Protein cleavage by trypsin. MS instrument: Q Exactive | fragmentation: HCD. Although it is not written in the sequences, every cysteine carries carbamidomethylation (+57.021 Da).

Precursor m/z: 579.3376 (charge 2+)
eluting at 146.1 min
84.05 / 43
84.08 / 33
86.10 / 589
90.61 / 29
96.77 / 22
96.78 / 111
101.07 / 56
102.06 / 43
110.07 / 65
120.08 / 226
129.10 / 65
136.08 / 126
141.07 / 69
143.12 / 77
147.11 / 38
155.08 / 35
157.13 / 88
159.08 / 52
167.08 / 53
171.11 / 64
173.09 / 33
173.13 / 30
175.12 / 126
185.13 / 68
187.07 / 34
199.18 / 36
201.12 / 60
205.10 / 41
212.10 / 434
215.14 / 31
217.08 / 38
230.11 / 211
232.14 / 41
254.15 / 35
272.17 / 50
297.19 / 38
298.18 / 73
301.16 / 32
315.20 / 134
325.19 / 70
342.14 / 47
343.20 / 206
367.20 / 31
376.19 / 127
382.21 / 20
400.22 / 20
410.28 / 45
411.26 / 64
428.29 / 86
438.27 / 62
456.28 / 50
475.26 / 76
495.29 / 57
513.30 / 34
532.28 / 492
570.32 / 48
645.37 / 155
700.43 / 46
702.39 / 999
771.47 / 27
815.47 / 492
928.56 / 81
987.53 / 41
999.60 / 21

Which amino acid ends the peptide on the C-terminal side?
That is arginine (R).

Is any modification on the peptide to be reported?
The answer is no.

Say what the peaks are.
86.10: Imm-L/I
141.07: b2-H2O+
143.12: internal LG-CO
155.08: internal TA-H2O
157.13: internal AL-CO
159.08: b2+
171.11: internal LG
173.09: internal TA
175.12: y1+
185.13: internal AL
212.10: b3-H2O+
230.11: b3+
232.14: y2+
315.20: a4+
325.19: b4-H2O+
343.20: b4+
376.19: y4+
428.29: a5+
438.27: b5-H2O+
456.28: b5+
475.26: y5+
495.29: b6-H2O+
513.30: b6+
532.28: y6+
645.37: y7+
702.39: y8+
815.47: y9+
928.56: y10+
999.60: y11+

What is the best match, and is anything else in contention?
* GTALLGIGVGSGR | high